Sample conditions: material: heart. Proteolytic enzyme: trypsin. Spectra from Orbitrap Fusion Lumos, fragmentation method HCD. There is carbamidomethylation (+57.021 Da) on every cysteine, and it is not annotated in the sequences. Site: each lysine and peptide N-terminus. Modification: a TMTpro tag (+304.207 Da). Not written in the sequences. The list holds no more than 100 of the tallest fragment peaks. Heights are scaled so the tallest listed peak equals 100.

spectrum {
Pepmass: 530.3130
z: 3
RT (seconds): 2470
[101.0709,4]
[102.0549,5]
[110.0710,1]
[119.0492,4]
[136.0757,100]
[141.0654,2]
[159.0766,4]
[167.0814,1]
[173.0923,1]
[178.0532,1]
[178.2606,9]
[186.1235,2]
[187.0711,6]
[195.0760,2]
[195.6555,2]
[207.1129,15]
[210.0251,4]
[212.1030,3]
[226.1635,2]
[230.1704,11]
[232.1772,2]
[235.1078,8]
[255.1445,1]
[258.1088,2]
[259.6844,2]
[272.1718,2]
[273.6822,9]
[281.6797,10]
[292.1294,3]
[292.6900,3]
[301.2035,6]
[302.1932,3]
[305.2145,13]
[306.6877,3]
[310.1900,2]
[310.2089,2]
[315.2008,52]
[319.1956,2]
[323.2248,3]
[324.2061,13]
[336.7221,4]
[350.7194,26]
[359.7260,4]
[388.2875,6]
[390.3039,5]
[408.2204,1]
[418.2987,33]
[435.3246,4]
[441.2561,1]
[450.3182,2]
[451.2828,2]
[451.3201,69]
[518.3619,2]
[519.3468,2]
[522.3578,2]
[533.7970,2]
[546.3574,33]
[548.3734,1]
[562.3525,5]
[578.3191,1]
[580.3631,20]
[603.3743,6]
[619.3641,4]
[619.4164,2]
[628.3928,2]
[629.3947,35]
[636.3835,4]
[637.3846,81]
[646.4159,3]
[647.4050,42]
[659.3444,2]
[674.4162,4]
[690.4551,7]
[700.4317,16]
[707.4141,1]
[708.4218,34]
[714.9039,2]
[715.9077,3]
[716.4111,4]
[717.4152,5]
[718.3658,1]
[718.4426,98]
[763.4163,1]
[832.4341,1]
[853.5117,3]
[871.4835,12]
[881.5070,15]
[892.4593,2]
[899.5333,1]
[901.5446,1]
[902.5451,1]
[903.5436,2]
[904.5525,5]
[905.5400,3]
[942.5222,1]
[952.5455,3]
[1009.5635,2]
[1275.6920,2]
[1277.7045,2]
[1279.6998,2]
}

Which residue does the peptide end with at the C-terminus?
The residue is lysine (K).

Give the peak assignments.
{"451.3201": "y1", "226.1635": "y1++", "580.3631": "y2", "637.3846": "y3", "319.1956": "y3++", "708.4218": "y4", "871.4835": "y5", "942.5222": "y6", "418.2987": "b1", "546.3574": "b2", "647.4050": "b3", "718.4426": "b4", "881.5070": "b5", "952.5455": "b6", "1009.5635": "b7", "562.3525": "y2-H2O", "281.6797": "y2-H2O++", "310.1900": "y3-H2O++", "629.3947": "b3-H2O", "700.4317": "b4-H2O", "390.3039": "a1", "518.3619": "a2", "619.4164": "a3", "853.5117": "a5", "159.0766": "internal-GE-CO", "173.0923": "internal-TA", "187.0711": "internal-GE", "207.1129": "internal-AY-CO", "235.1078": "internal-AY", "258.1088": "internal-AGE", "292.1294": "internal-YAG", "101.0709": "Q immonium", "102.0549": "E immonium", "136.0757": "Y immonium", "305.2145": "intact tag"}

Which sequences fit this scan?
LQTAYAGEK (prob. 0.99)

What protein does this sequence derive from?
Spectrin beta chain, erythrocytic (Sptb, P15508), residues 1853 to 1861.

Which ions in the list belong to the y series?
y1, y2, y3, y4, y5 and y6.

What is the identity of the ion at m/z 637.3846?
For m/z 637.3846, the assignment is y3: the last 3 residues (GEK), charge 1+.